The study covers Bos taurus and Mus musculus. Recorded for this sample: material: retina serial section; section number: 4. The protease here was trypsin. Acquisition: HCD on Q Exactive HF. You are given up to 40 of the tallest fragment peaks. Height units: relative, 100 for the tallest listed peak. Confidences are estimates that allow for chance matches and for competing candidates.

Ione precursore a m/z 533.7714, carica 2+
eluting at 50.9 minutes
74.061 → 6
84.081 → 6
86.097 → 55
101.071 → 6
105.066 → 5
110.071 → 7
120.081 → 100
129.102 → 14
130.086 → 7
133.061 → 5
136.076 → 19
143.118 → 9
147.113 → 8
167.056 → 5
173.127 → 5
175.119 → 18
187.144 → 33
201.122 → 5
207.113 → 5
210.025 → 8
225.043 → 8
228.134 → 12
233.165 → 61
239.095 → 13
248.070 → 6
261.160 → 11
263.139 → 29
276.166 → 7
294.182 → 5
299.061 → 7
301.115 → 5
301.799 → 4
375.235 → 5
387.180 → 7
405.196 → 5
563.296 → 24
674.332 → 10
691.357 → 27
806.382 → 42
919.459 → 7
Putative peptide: FLDQGMVTR
Estimated confidence: near certain
PTMs: none | Molecular formula: C46H75N13O14S | Monoisotopic mass: 1065.5277 Da | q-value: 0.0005 | Source protein: Rhodopsin kinase GRK1 (Grk1, Q9WVL4) | Residues: 125-133 | Measured neutral mass: 1065.528 Da | Order taken from the database: G5-M6
Peak identities: y1 at 175.119, y2 at 276.166, y3 at 375.235, y5 at 563.296, y6 at 691.357, y7 at 806.382, y8 at 919.459, b2 at 261.160, y6-NH3 at 674.332, a2 at 233.165, int. VT-CO at 173.127, int. VT at 201.122, int. DQG at 301.115, immonium T at 74.061, immonium L/I at 86.097, immonium Q at 101.071, immonium F at 120.081